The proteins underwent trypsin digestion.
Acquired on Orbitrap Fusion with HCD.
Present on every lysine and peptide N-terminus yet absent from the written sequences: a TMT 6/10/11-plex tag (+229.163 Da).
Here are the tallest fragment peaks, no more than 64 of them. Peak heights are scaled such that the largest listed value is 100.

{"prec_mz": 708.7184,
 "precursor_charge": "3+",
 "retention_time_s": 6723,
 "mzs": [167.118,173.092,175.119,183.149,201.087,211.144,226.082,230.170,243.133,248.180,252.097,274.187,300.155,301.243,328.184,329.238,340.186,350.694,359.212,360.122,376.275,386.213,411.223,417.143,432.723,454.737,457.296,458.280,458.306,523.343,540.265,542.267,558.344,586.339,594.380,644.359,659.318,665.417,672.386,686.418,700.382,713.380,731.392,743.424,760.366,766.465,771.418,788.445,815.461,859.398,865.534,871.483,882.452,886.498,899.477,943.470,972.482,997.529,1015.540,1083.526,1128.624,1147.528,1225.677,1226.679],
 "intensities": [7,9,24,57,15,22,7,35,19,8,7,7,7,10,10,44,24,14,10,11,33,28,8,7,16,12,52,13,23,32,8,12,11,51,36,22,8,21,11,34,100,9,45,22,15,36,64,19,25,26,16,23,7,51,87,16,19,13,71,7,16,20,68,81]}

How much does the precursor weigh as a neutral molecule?
A neutral mass of 2123.133 Da follows from (m/z − 1.00728) × 3.

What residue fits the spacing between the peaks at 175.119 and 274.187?
That is a gap of 99.068, so it matches valine (V) (residue mass 99.068).

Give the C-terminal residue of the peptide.
Arginine [R].

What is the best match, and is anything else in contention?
{"VQENAQPIEAEVEALVR": 0.99}

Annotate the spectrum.
173.09 EA-28 internal, 175.12 y1, 183.15 PI-28 internal, 201.09 EA internal, 211.14 PI internal, 230.17 intact tag, 243.13 IE internal, 274.19 y2, 300.16 AEV internal, 301.24 a1, 329.24 b1, 340.19 PIE internal, 411.22 PIEA internal, 457.30 b2, 458.31 y4, 540.27 PIEAE internal, 558.34 a3, 586.34 b3, 672.39 a4, 686.42 y6, 700.38 b4, 743.42 a5, 771.42 b5, 815.46 y7, 871.48 a6, 882.45 b6-17, 886.50 y8, 899.48 b6, 997.53 y9-18, 1015.54 y9, 1128.62 y10, 1225.68 y11, 1226.68 y11+i

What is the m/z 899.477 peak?
Identity of m/z 899.477: b6 - the first 6 residues (VQENAQ), charge 1+.

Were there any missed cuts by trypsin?
Missed cleavages: none.